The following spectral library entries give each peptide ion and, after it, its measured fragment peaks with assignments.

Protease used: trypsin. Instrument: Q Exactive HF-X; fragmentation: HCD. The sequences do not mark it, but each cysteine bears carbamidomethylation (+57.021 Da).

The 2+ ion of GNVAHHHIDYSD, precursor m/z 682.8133
102.964 184
127.946 186
129.104 455
134.391 180
136.078 747 immonium Y
138.057 308
140.557 206
144.067 207
147.115 552
168.068 325
172.074 500 b2
182.657 182
186.078 215
194.282 186
218.491 292
221.080 289 y2
247.111 183
251.105 360 internal YS
260.201 231
271.143 463 b3
279.101 224 internal DY
300.925 552
300.961 288
377.189 240 b7 2+
418.346 412
418.400 229
461.243 235
479.235 265 b5
491.244 999 b9 2+
558.777 678
572.775 465 b10 2+
583.292 217
616.295 557 b6
640.316 273
651.835 559
673.810 409 prec-H2O 2+
674.294 235 prec-NH3 2+
866.444 305 b8
886.372 238 y7
981.474 247 b9
1094.447 272 y9
Match confidence: very high, 99%

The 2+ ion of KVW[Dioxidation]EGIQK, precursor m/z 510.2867
101.073 24 immonium Q
102.057 60 immonium E
120.083 30
129.104 278 y1-H2O
130.088 91 y1-NH3
131.083 55
136.064 62
136.077 39
138.093 26
147.115 157 y1
156.104 40
159.079 120
178.067 34
183.115 446
185.167 56
201.126 868
202.125 33
211.111 148
229.122 158
239.153 74
240.137 44
244.133 26
256.181 53
258.149 27 y2-NH3
262.144 65
274.107 284
284.164 26
294.150 64
300.945 31
312.160 188
319.166 215
323.177 41
345.181 44
351.171 44
373.177 60
387.691 61 y6-H2O 2+
396.696 202 y6 2+
402.203 33
416.220 86
420.214 416
440.267 97
446.240 30 b3
456.215 24
460.233 29
466.200 72
482.334 28
484.210 65
492.739 49
501.272 30 prec-H2O 2+
501.768 25 prec-NH3 2+
519.285 288
574.328 59 y5
588.291 29
612.335 26
632.332 32
634.313 290
646.265 35
673.324 25
691.335 700
699.375 27
774.376 84 y6-H2O
792.384 999 y6
846.436 24
891.467 47 y7
Match confidence: high, 90%

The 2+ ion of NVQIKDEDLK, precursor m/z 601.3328
101.073 95 immonium Q
104.055 191
129.104 999 y1-H2O
130.088 254 y1-NH3
147.115 508 y1
169.100 54
184.111 177
186.126 463 a2
198.126 114
209.095 470
214.122 165 b2
225.138 66
226.122 362
240.138 46
242.190 51 y2-H2O
243.149 239
260.200 409 y2
268.133 95
278.157 232
286.143 40
292.134 41
337.155 76
342.182 189 b3
354.182 101
355.165 101
372.193 206
409.199 161
421.176 86
455.267 45 b4
485.770 102 y8-H2O 2+
486.265 130 y4-H2O
488.206 46 internal KDED
494.777 58 y8 2+
504.276 50 y4
532.209 47
535.254 64
538.244 115
543.759 192
544.248 121
548.751 308
549.243 208
550.219 56
552.217 41
574.750 57
583.263 58
583.755 77
592.267 207
592.758 150
619.302 76 y5
649.279 43
666.305 96
681.261 43
712.329 40
729.354 41
747.400 153 y6
792.362 61
829.369 458
860.484 146 y7
923.403 59
940.404 75
942.463 144 b8
958.413 552
971.521 100 y8-NH3
988.544 144 y8
Match confidence: very high, 99%